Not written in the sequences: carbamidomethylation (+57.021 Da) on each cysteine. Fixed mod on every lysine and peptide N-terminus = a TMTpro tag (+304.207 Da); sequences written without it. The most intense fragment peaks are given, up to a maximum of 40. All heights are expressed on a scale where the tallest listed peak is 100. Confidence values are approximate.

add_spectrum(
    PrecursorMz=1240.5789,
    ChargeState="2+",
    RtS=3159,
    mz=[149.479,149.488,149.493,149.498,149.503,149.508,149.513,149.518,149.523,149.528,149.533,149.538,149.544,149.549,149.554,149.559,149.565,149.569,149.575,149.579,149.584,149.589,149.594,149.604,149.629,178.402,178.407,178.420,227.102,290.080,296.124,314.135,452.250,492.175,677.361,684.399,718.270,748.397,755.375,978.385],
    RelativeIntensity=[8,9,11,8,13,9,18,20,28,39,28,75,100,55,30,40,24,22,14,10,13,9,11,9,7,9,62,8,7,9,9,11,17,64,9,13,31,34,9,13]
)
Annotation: 492.175 (y4) | 718.270 (y6) | 978.385 (y8) | 452.250 (b1) | 677.361 (b3) | 748.397 (b4) | 290.080 (y2-H2O) | 684.399 (b4-CH4SO)
Sequence: M(+15.99)PQAPPSLCVTPYPEPSEC, fair
Observed mass: 2479.143 Da

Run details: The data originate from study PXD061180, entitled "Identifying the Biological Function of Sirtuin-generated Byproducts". This one is from Homo sapiens. Sample conditions: strain: HCT116; material: cell lysate; extract: soluble fraction after 48-58 °C heat gradient; multiplexed treatments: water control, O-acetyl-ADP-ribose, ADP-ribose, nicotinamide, NAD, AMP (1 mM each). The digestion used trypsin. How were the spectra acquired? On Orbitrap Fusion Lumos, using HCD.